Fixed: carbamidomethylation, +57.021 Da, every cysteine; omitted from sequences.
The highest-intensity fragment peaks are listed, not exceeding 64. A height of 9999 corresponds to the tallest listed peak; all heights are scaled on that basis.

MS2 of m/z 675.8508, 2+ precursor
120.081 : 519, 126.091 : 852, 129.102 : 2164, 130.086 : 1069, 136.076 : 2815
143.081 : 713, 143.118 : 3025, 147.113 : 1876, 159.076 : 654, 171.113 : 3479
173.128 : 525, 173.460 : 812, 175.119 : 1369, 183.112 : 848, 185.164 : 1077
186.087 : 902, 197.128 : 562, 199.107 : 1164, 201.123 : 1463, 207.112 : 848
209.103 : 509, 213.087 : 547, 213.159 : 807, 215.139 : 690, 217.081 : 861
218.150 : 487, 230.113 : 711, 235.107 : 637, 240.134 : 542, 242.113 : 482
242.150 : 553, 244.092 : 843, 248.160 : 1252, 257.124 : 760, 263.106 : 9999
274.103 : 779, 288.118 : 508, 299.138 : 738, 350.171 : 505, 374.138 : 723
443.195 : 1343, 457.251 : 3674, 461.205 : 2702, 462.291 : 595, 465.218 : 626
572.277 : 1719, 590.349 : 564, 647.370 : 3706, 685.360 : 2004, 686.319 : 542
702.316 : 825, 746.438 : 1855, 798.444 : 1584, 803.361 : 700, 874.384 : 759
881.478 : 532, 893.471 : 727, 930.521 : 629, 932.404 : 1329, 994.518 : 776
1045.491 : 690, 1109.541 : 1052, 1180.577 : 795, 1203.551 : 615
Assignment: VAADTM[Oxidation]VGGATLTK
ID confidence: 99%
PTMs: oxidation on M6
Molecular formula: C56H99N15O21S
Error: +0.7 ppm
Cleavages seen: 10 of 13
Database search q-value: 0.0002
Measured neutral mass: 1349.687 Da
Annotation:
* 147.113 = y1
* 248.160 = y2
* 462.291 = y4
* 590.349 = y6
* 647.370 = y7
* 746.438 = y8
* 893.471 = y9
* 994.518 = y10
* 1109.541 = y11
* 1180.577 = y12
* 171.113 = b2
* 242.150 = b3
* 129.102 = y1-H2O
* 130.086 = y1-NH3
* 930.521 = y10-CH4SO
* 686.319 = b7-H2O
* 143.118 = a2
* 186.087 = internal-GGA
* 230.113 = internal-GAT
* 288.118 = internal-ADT

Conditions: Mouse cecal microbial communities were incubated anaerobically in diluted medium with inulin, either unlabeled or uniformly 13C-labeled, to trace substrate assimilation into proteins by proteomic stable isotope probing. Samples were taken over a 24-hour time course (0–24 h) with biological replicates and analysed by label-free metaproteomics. Enzyme used for proteolysis: trypsin. Spectra were recorded on Orbitrap Fusion using HCD fragmentation.